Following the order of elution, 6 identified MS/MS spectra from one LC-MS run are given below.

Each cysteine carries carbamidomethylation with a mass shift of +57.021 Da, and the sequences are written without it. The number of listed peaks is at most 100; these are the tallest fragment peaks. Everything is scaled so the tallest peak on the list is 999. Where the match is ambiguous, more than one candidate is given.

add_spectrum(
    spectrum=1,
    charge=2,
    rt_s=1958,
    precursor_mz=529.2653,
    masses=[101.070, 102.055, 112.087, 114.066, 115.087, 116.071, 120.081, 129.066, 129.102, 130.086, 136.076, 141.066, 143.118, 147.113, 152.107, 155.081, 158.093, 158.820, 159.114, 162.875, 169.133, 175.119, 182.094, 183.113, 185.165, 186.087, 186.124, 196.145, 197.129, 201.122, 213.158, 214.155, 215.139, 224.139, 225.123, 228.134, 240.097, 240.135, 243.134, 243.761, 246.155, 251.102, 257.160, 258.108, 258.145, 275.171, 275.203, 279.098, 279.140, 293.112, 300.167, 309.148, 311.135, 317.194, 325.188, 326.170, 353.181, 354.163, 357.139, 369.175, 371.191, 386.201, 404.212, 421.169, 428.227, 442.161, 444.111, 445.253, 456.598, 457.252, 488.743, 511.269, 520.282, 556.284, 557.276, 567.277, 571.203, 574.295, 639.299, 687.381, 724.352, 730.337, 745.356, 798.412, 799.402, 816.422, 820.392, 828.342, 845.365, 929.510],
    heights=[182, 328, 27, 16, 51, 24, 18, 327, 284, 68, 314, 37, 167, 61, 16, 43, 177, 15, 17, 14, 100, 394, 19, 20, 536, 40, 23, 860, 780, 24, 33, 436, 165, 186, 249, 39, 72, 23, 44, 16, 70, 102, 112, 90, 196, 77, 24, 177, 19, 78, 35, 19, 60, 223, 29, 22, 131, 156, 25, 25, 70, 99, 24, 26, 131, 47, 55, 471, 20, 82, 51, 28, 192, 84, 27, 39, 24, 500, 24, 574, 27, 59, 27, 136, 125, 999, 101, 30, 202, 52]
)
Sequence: VIDYYEQK
Est. probability: 0.90
Formula: C49H72N10O16; Calculated mass: 1056.5128 Da; Backbone bonds with an ion: 6 of 7
Interpreted peaks: 147.11 is y1 +K; 275.17 is y2 +Q; 404.21 is y3 +E; 567.28 is y4 +Y; 730.34 is y5 +Y; 845.37 is y6 +D; 213.16 is b2 +VI; 129.10 is y1-H2O; 130.09 is y1-NH3; 257.16 is y2-H2O; 258.15 is y2-NH3; 386.20 is y3-H2O; 828.34 is y6-NH3; 185.17 is a2; 101.07 is imm. Q; 102.06 is imm. E; 136.08 is imm. Y
Probable co-eluting peptide: QIELEQAAR, charge 2, m/z 529.29; its peaks: 175.12 is y1; 246.16 is y2; 317.19 is y3; 371.19 is b3; 445.25 is y4; 574.30 is y5; 687.38 is y6; 816.42 is y7

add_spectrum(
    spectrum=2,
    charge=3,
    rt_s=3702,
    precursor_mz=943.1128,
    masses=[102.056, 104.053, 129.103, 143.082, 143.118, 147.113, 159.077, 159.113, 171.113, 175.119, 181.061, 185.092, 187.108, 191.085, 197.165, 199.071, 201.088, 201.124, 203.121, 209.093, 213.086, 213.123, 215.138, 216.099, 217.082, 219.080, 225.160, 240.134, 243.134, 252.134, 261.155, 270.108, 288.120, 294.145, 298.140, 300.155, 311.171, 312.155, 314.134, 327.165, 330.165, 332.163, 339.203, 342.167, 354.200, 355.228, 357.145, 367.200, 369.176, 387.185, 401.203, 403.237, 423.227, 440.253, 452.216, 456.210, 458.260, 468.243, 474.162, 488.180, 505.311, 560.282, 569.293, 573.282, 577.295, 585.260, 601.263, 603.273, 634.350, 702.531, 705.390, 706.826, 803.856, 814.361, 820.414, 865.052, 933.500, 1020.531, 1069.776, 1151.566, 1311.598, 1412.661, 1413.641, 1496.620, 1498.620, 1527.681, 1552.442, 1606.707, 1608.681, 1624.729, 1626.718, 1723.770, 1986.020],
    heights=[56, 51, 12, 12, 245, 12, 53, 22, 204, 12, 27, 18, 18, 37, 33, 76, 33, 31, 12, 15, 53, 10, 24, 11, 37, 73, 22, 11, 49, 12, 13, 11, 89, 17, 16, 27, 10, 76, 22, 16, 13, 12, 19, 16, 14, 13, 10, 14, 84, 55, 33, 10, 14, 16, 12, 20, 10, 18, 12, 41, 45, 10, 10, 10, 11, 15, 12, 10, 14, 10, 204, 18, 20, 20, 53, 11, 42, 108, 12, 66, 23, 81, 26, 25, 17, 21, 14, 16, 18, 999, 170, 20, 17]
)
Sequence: GLESVSAEISMVPDTCMSLDAETTRK
Est. probability: 0.99
Formula: C115H195N31O45S3; Calculated mass: 2826.3085 Da; Backbone bonds with an ion: 17 of 25
Interpreted peaks: 147.11 is y1 +K; 505.31 is y4 +TTR; 634.35 is y5 +E; 705.39 is y6 +A; 820.41 is y7 +D; 933.50 is y8 +L; 1020.53 is y9 +S; 1151.57 is y10 +M; 1311.60 is y11 +C; 1412.66 is y12 +T; 706.83 is y12++; 1527.68 is y13 +D; 1624.73 is y14 +P; 1723.77 is y15 +V; 171.11 is b2 +GL; 300.16 is b3 +E; 387.19 is b4 +S; 573.28 is b6 +VS; 129.10 is y1-H2O; 1606.71 is y14-H2O; 803.86 is y14-H2O++; 369.18 is b4-H2O; 468.24 is b5-H2O; 143.12 is a2; 159.08 is internal-SA; 159.11 is internal-SV-CO; 185.09 is internal-PD-CO; 187.11 is internal-SV; 191.09 is internal-SM-CO; 199.07 is internal-ES-H2O; 201.09 is internal-AE; 201.12 is internal-IS; 213.09 is internal-PD; 215.14 is internal-LE-CO; 217.08 is internal-ES; 219.08 is internal-SM; 243.13 is internal-LE; 270.11 is internal-SAE-H2O; 288.12 is internal-SAE; 312.16 is internal-VPD; 314.13 is internal-PDT; 330.17 is internal-LES; 332.16 is internal-ISM; 401.20 is internal-SAEI; 474.16 is internal-PDTC; 102.06 is imm. E; 104.05 is imm. M

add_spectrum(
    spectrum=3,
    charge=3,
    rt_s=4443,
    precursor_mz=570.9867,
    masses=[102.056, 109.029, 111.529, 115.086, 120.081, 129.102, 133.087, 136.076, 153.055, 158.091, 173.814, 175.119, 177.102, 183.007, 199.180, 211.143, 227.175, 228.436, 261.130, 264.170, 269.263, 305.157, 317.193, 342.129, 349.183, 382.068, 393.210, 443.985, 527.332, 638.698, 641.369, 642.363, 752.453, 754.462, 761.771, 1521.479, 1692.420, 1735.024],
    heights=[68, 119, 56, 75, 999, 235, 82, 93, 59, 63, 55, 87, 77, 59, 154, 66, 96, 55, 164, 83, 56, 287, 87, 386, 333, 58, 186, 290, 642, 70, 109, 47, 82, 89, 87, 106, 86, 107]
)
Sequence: ILEPEDIFLNPIAAR
Est. probability: 0.90
Formula: C79H127N19O23; Calculated mass: 1709.9352 Da; Backbone bonds with an ion: 6 of 14
Interpreted peaks: 175.12 is y1 +R; 317.19 is y3 +AA; 527.33 is y5 +PI; 264.17 is y5++; 641.37 is y6 +N; 754.46 is y7 +L; 227.18 is b2 +IL; 158.09 is y1-NH3; 199.18 is a2; 211.14 is internal-PI; 342.13 is internal-PED; 102.06 is imm. E; 120.08 is imm. F

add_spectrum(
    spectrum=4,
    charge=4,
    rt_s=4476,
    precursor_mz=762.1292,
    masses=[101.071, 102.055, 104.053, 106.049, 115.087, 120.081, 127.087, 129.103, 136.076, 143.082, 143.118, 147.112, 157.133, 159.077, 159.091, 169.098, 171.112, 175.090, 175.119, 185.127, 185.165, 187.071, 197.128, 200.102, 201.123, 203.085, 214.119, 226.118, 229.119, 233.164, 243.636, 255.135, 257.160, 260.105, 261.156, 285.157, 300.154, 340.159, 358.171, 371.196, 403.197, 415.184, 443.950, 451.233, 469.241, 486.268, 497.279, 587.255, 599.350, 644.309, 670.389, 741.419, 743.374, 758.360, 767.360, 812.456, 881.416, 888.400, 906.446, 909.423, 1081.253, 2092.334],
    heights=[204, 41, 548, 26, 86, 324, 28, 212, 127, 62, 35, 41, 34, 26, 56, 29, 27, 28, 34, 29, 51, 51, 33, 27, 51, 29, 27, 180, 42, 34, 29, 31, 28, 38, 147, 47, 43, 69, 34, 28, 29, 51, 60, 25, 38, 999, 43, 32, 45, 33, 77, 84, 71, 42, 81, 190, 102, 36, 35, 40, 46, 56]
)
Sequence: LGMTETGDETKAIADIDAAMQAAAALPQNK
Est. probability: 0.90
Formula: C127H213N35O47S2; Calculated mass: 3044.4795 Da; Backbone bonds with an ion: 11 of 29
Interpreted peaks: 147.11 is y1 +K; 261.16 is y2 +N; 486.27 is y4 +PQ; 243.64 is y4++; 599.35 is y5 +L; 670.39 is y6 +A; 741.42 is y7 +A; 812.46 is y8 +A; 171.11 is b2 +LG; 403.20 is b4 +MT; 767.36 is b15++; 881.42 is b17++ +ID; 129.10 is y1-H2O; 469.24 is y4-NH3; 758.36 is b15-H2O++; 143.12 is a2; 115.09 is internal-AA-CO; 143.08 is internal-AA; 157.13 is internal-AI-CO; 159.08 is internal-TG; 175.09 is internal-AM-CO; 185.13 is internal-AI; 187.07 is internal-AD; 200.10 is internal-QA; 201.12 is internal-DI-CO; 203.09 is internal-AM; 214.12 is internal-AAA; 226.12 is internal-PQ; 229.12 is internal-DI; 260.11 is internal-MQ; 285.16 is internal-AAAA; 300.15 is internal-IAD; 340.16 is internal-PQN; 415.18 is internal-ADID; 101.07 is imm. Q; 102.06 is imm. E; 104.05 is imm. M

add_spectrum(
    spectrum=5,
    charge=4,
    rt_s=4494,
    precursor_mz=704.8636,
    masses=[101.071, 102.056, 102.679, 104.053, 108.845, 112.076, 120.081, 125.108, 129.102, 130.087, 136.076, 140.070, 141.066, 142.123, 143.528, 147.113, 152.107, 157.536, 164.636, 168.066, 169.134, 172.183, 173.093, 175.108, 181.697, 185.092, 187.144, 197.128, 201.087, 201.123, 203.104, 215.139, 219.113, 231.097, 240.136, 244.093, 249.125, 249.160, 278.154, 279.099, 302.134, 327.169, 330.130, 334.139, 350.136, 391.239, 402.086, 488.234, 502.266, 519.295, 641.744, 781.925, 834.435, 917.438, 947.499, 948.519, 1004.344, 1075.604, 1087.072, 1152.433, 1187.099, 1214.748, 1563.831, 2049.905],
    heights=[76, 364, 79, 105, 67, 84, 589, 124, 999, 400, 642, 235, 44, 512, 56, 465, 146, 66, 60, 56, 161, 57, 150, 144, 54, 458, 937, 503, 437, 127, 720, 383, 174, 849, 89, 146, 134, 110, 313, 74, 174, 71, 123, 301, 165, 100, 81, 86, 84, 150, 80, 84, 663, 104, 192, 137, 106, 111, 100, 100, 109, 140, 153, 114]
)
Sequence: LTTEAEFADYIKETEKISLDQLMK
Est. probability: 0.90
Formula: C125H202N28O43S; Calculated mass: 2815.4201 Da; Backbone bonds with an ion: 7 of 23
Interpreted peaks: 147.11 is y1 +K; 278.15 is y2 +M; 391.24 is y3 +L; 519.30 is y4 +Q; 834.44 is y7 +SLD; 781.93 is y13++; 215.14 is b2 +LT; 129.10 is y1-H2O; 130.09 is y1-NH3; 502.27 is y4-NH3; 197.13 is b2-H2O; 187.14 is a2; 302.13 is internal-TEA; 330.13 is internal-EAE; 334.14 is internal-FAD; 350.14 is internal-ADY; 488.23 is internal-KETE; 101.07 is imm. Q; 102.06 is imm. E; 104.05 is imm. M; 120.08 is imm. F; 136.08 is imm. Y

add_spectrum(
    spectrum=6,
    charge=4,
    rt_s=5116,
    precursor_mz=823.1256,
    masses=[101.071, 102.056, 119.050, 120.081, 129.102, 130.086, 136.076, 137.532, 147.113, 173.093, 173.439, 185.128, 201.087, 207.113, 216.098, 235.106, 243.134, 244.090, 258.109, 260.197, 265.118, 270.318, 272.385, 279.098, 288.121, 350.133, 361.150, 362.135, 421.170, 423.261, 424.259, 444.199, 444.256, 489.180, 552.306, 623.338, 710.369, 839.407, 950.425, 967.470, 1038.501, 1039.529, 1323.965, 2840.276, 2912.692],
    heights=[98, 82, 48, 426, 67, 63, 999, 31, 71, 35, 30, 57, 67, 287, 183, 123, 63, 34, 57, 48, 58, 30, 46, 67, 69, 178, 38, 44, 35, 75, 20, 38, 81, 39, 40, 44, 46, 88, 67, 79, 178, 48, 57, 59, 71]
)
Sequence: AYDAGEYDTAIEYSQLAENFAQESAEYIK
Est. probability: 0.90
Formula: C146H209N33O54; Calculated mass: 3288.4623 Da; Backbone bonds with an ion: 12 of 28
Interpreted peaks: 147.11 is y1 +K; 260.20 is y2 +I; 423.26 is y3 +Y; 552.31 is y4 +E; 623.34 is y5 +A; 710.37 is y6 +S; 839.41 is y7 +E; 967.47 is y8 +Q; 1038.50 is y9 +A; 235.11 is b2 +AY; 350.13 is b3 +D; 421.17 is b4 +A; 129.10 is y1-H2O; 130.09 is y1-NH3; 207.11 is a2; 173.09 is internal-TA; 185.13 is internal-AI; 201.09 is internal-AE; 216.10 is internal-SQ; 243.13 is internal-IE; 244.09 is internal-EN; 258.11 is internal-QE; 279.10 is internal-YD; 101.07 is imm. Q; 102.06 is imm. E; 120.08 is imm. F; 136.08 is imm. Y

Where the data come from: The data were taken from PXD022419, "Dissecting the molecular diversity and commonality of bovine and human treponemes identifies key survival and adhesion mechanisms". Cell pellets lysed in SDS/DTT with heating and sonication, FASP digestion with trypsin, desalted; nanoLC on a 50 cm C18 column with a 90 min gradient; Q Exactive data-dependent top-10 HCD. Recorded for this sample: material: cell pellet. Protease for the digest: trypsin. MS/MS acquired on Q Exactive.